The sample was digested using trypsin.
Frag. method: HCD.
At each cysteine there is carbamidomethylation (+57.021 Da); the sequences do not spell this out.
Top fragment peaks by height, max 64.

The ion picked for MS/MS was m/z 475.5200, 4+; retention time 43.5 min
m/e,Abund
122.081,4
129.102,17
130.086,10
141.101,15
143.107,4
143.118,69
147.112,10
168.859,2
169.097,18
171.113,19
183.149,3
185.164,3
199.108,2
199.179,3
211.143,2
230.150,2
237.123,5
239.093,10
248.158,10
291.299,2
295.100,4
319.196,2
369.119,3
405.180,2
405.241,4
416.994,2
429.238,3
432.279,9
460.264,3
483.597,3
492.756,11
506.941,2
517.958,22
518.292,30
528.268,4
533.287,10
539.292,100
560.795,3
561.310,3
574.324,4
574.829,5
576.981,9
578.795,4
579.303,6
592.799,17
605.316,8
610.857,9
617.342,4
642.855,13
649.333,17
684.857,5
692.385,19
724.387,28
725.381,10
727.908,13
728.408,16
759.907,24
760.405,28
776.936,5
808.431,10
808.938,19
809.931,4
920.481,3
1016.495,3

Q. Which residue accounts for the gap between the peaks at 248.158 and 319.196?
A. Delta = 71.038; match: alanine (A) (residue mass 71.037).

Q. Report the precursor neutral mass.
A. 1898.051 Da, where the mass equals 4 times (m/z − 1.00728).

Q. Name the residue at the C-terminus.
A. Lysine, K.

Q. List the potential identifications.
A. {"GLIPAYHRVIM[Oxidation]AELATK": "almost certain, 99%"}

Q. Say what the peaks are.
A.
129.102	y1-H2O
130.086	y1-NH3
141.101	int. PA-CO
143.118	a2
147.112	y1
169.097	int. PA
171.113	b2
183.149	int. IP-CO
211.143	int. IP
230.150	y2-H2O
248.158	y2
319.196	y3
432.279	y4
506.941	y13+++
528.268	int. AYHR
539.292	y14+++
574.324	y10++
574.829	y10++ isotope
576.981	y15+++
610.857	y11-CH4SO++
642.855	y11++
692.385	y12-CH4SO++
724.387	y12++
725.381	b13-H2O++
727.908	y13-CH4SO++
728.408	y13-CH4SO++ isotope
759.907	y13++
760.405	y13++ isotope
808.431	y14++

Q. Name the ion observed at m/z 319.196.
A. The ion y3 gives the peak at m/z 319.196; it corresponds to the last 3 residues (ATK), charge 1+.